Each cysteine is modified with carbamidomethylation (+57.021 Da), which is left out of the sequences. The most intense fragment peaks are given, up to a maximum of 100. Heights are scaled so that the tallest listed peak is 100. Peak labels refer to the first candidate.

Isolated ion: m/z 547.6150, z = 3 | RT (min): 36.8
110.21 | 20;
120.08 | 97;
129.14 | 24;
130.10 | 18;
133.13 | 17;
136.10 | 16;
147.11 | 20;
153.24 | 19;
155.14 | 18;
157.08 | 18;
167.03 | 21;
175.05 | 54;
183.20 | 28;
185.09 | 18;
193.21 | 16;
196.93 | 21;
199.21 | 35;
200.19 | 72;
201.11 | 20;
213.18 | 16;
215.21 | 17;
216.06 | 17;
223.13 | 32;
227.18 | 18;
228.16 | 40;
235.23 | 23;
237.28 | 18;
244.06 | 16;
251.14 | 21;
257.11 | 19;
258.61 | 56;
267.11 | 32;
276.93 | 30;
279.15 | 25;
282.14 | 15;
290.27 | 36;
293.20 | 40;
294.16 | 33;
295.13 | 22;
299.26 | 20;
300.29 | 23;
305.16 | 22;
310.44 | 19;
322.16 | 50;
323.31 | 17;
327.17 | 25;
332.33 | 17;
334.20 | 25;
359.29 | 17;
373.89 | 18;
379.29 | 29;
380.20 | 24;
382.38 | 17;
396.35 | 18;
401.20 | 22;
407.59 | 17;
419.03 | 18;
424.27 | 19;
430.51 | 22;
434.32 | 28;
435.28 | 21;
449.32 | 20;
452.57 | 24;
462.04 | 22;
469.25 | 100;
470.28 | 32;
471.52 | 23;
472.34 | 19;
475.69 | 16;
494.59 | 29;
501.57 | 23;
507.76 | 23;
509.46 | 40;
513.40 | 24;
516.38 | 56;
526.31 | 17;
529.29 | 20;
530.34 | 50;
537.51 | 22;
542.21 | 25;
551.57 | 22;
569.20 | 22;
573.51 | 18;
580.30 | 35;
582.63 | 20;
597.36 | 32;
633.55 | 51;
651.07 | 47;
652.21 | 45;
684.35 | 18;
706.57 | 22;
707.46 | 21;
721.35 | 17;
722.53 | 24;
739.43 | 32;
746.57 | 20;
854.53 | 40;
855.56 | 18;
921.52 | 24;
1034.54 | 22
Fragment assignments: 175.05 is y1 | 322.16 is y2 | 379.29 is y3 | 516.38 is y4 | 258.61 is y4 2+ | 921.52 is y8 | 1034.54 is y9 | 651.07 is y11 2+ | 228.16 is b2 | 157.08 is y1-H2O | 200.19 is a2 | 110.21 is Imm-H | 120.08 is Imm-F
Hits:
* NLLHELGNSFHGFR 99%
Elemental formula: C74H109N23O20
Monoisotopic mass: 1639.8219 Da
Error: +0.8 ppm
Intensity explained: 22%
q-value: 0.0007
From protein: Chaperone protein DnaJ (dnaJ, O32465)
Order not shown by the fragments: N1-L2, H4-E5, G7-F10

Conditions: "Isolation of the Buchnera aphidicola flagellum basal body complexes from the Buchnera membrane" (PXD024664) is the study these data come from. The sample under study is from Buchnera aphidicola str. APS (Acyrthosiphon pisum). Tests a procedure to isolate flagellum basal body complexes from the membrane of the aphid endosymbiont Buchnera aphidicola. Samples were taken at five successive purification steps (lysate, pH 10, first spin, third spin, final pellet) and analysed by proteomics to follow the enrichment of flagellum-related proteins. Sample conditions: strain: APS (symbiont of Acyrthosiphon pisum); material: Buchnera cells isolated from pea aphids; host: Acyrthosiphon pisum line LSR1, 4th instar. The digestion used trypsin. The measurements were made on Orbitrap Fusion. Fragment tolerance: 0.5 m/z.